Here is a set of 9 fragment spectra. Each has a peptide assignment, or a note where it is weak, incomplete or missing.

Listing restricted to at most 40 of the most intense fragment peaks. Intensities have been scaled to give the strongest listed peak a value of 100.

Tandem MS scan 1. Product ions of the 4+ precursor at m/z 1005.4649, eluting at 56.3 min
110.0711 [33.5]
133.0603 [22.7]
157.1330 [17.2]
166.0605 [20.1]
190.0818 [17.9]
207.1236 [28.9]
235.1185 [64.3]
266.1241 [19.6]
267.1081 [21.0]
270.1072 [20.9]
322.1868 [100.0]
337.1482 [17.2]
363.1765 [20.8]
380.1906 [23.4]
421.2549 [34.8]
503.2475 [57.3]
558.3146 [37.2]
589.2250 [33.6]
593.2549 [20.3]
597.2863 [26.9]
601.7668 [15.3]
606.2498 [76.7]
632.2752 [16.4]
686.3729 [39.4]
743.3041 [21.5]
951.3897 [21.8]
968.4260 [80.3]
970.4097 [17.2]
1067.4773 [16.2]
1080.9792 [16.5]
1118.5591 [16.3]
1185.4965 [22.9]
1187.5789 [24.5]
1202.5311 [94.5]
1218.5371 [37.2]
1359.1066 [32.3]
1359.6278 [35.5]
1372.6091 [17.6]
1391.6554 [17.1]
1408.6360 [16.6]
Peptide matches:
- AIHVHQFGDLSQGC(cam)ESTGPHYNPLAVPHPQHPGDFGN via the M+1 peak | 60%
- AIHVHQFGDLSQGC(cam)ESTGPHYN(deam)PLAVPHPQHPGDFGN | 15%
- AIHVHQFGDLSQ(deam)GC(cam)ESTGPHYNPLAVPHPQHPGDFGN | 15%
Source protein: Extracellular superoxide dismutase [Cu-Zn] (SOD3, P08294)
Residues: 112-148
Precursor neutral mass: 4017.830 Da (M+1 peak)
What each peak is (first sequence): 322.1868 [b3], 1202.5311 [y11], 968.4260 [y9], 606.2498 [y6], 235.1185 [internal PH], 503.2475 [b9++], 686.3729 [b6], 558.3146 [b5], 1218.5371 [b22++], 421.2549 [b4], 589.2250 [y6-NH3], 110.0711 [immonium H], 1359.1066 [b25++], 207.1236 [internal PH-CO], 597.2863 [internal PHPQH], 1187.5789 [b11-H2O], 1185.4965 [y11-NH3], 133.0603 [y1], 951.3897 [y9-NH3], 743.3041 [y7], 270.1072 [internal PGD], 363.1765 [internal HPQ], 593.2549 [y11-NH3++], 266.1241 [internal HQ], 190.0818 [y2], 157.1330 [a2], 337.1482 [y3], 1408.6360 [b26++], 632.2752 [internal PQHPGD], 1118.5591 [b10], 1067.4773 [y20-NH3++], 601.7668 [y11++]

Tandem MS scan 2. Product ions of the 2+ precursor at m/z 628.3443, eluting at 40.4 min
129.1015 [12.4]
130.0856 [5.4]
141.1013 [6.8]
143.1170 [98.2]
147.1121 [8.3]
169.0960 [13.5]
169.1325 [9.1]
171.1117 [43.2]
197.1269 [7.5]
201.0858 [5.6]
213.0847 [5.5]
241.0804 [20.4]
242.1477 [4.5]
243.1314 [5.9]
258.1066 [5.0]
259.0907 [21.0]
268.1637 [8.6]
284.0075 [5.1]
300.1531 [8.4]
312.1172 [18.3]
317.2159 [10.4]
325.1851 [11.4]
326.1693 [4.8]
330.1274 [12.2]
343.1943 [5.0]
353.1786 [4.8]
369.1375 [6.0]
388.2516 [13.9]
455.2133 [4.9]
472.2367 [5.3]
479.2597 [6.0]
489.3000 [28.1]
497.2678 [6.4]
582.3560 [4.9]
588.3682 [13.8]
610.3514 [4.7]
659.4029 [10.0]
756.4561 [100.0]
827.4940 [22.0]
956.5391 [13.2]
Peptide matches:
- GLEEAPAVTAGLK | 99%
Error: -6.3 ppm
Source protein: Tumor necrosis factor ligand superfamily member 13B (TNFSF13B, Q9Y275)
Residues: 101-113
Precursor neutral mass: 1254.674 Da
What each peak is: 756.4561 [y8], 143.1170 [a2], 171.1117 [b2], 489.3000 [y5], 827.4940 [y9], 259.0907 [internal EE], 241.0804 [internal EE-H2O], 312.1172 [internal EEA-H2O], 388.2516 [y4], 588.3682 [y6], 169.0960 [internal AP], 956.5391 [y10], 129.1015 [y1-H2O], 330.1274 [internal EEA], 317.2159 [y3], 659.4029 [y7], 268.1637 [internal PAV], 300.1531 [b3], 147.1121 [y1], 141.1013 [internal AP-CO], 497.2678 [internal PAVTAG], 243.1314 [internal LE], 201.0858 [internal EA], 130.0856 [y1-NH3], 343.1943 [internal AVTA], 242.1477 [internal AGL]

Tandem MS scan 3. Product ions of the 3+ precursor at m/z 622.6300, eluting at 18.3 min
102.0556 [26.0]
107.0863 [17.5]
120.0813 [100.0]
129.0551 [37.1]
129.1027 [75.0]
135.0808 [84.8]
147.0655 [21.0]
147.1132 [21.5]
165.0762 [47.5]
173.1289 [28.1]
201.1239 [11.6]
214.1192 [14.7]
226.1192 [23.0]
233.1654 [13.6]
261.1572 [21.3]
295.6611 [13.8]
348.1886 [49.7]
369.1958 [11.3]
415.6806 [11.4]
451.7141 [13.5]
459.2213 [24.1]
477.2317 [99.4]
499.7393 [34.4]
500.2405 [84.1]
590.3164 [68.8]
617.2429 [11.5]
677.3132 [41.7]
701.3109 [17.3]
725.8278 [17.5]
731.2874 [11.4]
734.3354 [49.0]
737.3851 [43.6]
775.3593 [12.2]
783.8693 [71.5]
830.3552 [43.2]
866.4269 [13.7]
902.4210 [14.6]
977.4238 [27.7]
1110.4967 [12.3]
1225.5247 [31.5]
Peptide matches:
- (ac)-EKVNKDDEEFIESNK | 98%
Error: -0.5 ppm
Source protein: Ceruloplasmin (CP, P00450)
Residues: 943-957
Precursor neutral mass: 1864.868 Da
What each peak is: 120.0813 [immonium F], 477.2317 [y4], 129.1027 [y1-H2O], 783.8693 [y13++], 590.3164 [y5], 348.1886 [y3], 734.3354 [y12++], 737.3851 [y6], 677.3132 [y11++], 1225.5247 [y10], 102.0556 [immonium E], 459.2213 [y4-H2O], 147.1132 [y1], 261.1572 [y2], 725.8278 [y12-NH3++], 214.1192 [internal VN], 295.6611 [y5++], 866.4269 [y7], 1110.4967 [y9], 775.3593 [y13-NH3++], 369.1958 [y6++]

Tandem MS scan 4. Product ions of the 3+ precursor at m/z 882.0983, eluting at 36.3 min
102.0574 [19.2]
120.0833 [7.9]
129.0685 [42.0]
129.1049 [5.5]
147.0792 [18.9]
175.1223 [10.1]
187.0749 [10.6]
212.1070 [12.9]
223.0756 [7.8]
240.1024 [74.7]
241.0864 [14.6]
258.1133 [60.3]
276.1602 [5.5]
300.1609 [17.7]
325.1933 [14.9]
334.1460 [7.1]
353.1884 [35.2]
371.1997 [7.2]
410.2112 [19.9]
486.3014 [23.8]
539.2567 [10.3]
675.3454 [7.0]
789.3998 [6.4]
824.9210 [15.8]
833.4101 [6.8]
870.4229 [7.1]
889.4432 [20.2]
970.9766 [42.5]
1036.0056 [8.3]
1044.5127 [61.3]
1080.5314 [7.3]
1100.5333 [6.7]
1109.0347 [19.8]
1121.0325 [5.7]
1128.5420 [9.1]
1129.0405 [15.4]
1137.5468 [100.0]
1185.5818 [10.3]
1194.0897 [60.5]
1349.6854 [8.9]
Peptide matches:
- EQLGEFYEALDC(cam)LRIPKSDVVY | 60%
Precursor neutral mass: 2643.273 Da
What each peak is: 1137.5468 [y19++], 1044.5127 [y17++], 1194.0897 [y20++], 970.9766 [y16++], 889.4432 [y15++], 1109.0347 [y18++], 824.9210 [y14++], 1129.0405 [y19-NH3++], 1185.5818 [y20-NH3++], 1128.5420 [y19-H2O++], 1349.6854 [y11], 1036.0056 [y17-NH3++], 675.3454 [y11++], 1100.5333 [y18-NH3++], 789.3998 [y7-H2O]

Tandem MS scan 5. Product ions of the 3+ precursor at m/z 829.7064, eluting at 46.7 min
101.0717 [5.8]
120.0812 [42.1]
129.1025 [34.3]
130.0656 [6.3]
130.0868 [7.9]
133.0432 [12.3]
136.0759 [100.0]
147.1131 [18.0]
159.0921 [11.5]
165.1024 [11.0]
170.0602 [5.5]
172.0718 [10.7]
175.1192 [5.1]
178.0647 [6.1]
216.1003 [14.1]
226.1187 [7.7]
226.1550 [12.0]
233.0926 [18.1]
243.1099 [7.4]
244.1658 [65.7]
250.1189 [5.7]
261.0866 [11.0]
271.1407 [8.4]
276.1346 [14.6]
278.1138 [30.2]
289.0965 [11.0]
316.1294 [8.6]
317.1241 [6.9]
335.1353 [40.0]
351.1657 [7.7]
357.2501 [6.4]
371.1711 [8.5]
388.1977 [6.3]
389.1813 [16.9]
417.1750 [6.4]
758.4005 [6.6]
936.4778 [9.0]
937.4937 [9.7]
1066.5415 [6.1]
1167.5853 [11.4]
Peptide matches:
- (carb)-DEVRERWETFC(cam)TSSLGETNK | 60%
Precursor neutral mass: 2486.097 Da
What each peak is: 120.0812 [immonium F], 129.1025 [y1-H2O], 147.1131 [y1], 133.0432 [immonium C(cam)], 159.0921 [immonium W], 936.4778 [y9], 130.0868 [y1-NH3]

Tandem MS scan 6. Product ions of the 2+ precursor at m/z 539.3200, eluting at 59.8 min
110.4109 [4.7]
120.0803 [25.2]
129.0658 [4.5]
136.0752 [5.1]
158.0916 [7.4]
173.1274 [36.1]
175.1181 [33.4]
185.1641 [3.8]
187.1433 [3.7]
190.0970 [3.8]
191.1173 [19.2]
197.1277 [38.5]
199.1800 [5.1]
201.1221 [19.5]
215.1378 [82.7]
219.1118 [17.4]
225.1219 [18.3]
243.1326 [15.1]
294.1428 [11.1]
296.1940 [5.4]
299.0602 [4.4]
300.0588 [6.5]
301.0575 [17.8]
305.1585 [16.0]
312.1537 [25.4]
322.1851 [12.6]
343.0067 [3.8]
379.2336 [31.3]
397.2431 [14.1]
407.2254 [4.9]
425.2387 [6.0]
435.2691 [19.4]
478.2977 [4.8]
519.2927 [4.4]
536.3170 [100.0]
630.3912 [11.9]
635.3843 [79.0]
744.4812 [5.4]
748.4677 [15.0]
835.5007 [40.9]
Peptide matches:
- ELSLVTLFR | 90%
Error: +2.3 ppm
Source protein: Tumor necrosis factor ligand superfamily member 13B (TNFSF13B, Q9Y275)
Residues: 223-231
Precursor neutral mass: 1076.625 Da
What each peak is: 536.3170 [y4], 215.1378 [a2], 635.3843 [y5], 835.5007 [y7], 173.1274 [internal LS-CO], 175.1181 [y1], 312.1537 [b3-H2O], 120.0803 [immonium F], 201.1221 [internal LS], 435.2691 [y3], 225.1219 [b2-H2O], 305.1585 [y2-NH3], 243.1326 [b2], 748.4677 [y6], 322.1851 [y2], 158.0916 [y1-NH3], 425.2387 [b4-H2O], 519.2927 [y4-NH3]

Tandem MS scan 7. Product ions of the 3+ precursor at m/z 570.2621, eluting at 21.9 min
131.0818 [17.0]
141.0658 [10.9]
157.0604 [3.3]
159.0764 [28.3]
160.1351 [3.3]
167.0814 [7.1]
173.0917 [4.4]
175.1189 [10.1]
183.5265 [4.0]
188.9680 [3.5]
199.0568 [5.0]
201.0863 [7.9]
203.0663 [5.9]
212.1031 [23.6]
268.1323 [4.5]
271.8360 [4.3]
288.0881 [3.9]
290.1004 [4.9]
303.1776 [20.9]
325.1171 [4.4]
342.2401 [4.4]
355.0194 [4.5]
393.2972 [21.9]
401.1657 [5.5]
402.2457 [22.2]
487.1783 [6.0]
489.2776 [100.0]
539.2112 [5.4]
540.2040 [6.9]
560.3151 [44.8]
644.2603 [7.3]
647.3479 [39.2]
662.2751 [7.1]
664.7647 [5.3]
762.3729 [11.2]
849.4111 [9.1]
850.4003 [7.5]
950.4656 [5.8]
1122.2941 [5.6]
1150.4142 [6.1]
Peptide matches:
- GTASGSNSPTSDSASVQR | 99%
Error: -0.9 ppm
Source protein: AN1-type zinc finger protein 5 (ZFAND5, O76080)
Residues: 51-68
Precursor neutral mass: 1707.764 Da
What each peak is: 489.2776 [y4], 560.3151 [y5], 647.3479 [y6], 159.0764 [b2], 212.1031 [b3-H2O], 402.2457 [y3], 303.1776 [y2], 131.0818 [a2], 762.3729 [y7], 141.0658 [b2-H2O], 175.1189 [y1], 849.4111 [y8], 644.2603 [b8-H2O], 662.2751 [b8], 203.0663 [internal SD], 401.1657 [internal PTSD], 290.1004 [internal SDS], 173.0917 [internal TA]

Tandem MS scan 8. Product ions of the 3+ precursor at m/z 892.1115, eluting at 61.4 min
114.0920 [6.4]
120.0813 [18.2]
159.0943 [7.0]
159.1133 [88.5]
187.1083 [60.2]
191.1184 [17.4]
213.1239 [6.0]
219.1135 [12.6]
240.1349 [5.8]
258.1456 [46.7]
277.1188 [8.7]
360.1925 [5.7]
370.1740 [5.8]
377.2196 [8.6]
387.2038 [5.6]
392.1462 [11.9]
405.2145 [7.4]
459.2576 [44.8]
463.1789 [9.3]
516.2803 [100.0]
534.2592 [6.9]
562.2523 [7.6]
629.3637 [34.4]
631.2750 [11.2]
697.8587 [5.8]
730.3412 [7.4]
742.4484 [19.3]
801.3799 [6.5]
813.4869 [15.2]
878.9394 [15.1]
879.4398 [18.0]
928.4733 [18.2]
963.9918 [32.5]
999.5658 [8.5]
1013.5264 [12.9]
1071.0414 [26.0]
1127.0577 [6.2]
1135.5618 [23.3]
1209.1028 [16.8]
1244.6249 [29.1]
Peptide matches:
- SVAFEDVAVNFTHEEWALLGPSQK | 99%
Error: +1.9 ppm
Source protein: Zinc finger protein 44 (ZNF44, P15621)
Residues: 51-74
Precursor neutral mass: 2673.313 Da
What each peak is: 516.2803 [y5], 159.1133 [a2], 187.1083 [b2], 258.1456 [b3], 459.2576 [y4], 629.3637 [y6], 963.9918 [y17++], 1244.6249 [y22++], 1071.0414 [y19++], 1135.5618 [y20++], 742.4484 [y7], 120.0813 [immonium F], 928.4733 [y16++], 879.4398 [y15++ M+1], 191.1184 [internal AF-CO], 1209.1028 [y21++], 813.4869 [y8], 878.9394 [y15++], 1013.5264 [y18++], 219.1135 [internal AF], 392.1462 [internal FED], 631.2750 [b6-H2O], 277.1188 [internal FE], 377.2196 [a4], 999.5658 [y9], 405.2145 [b4], 730.3412 [b7-H2O], 159.0943 [immonium W], 534.2592 [b5], 801.3799 [b8-H2O], 1127.0577 [y20-NH3++], 370.1740 [internal GPSQ], 697.8587 [y12++], 240.1349 [b3-H2O], 387.2038 [b4-H2O]

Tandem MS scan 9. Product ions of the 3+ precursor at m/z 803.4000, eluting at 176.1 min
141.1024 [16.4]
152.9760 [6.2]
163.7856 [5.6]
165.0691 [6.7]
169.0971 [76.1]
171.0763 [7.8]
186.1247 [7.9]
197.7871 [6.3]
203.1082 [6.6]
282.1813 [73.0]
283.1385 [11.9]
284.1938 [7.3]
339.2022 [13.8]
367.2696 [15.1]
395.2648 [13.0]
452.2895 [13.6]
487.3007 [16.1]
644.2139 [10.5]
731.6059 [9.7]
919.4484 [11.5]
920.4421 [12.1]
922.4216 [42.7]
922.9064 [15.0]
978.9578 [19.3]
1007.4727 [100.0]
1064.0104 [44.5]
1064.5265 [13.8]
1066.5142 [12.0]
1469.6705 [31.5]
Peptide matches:
- PALIGLSTSVSDSNFSSEEPSRK | 90%
Error: -3.5 ppm
Source protein: Partitioning defective 3 homolog (PARD3, Q8TEW0)
Residues: 146-168
Precursor neutral mass: 2407.178 Da
What each peak is: 1007.4727 [y19++], 169.0971 [b2], 282.1813 [b3], 1064.0104 [y20++], 922.4216 [y17++], 1469.6705 [y13], 978.9578 [y18++], 141.1024 [a2], 487.3007 [y4], 367.2696 [a4], 452.2895 [b5], 395.2648 [b4], 1066.5142 [y9], 919.4484 [y8]

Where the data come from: The biological source of the sample is Homo sapiens. Fragmentation | HCD.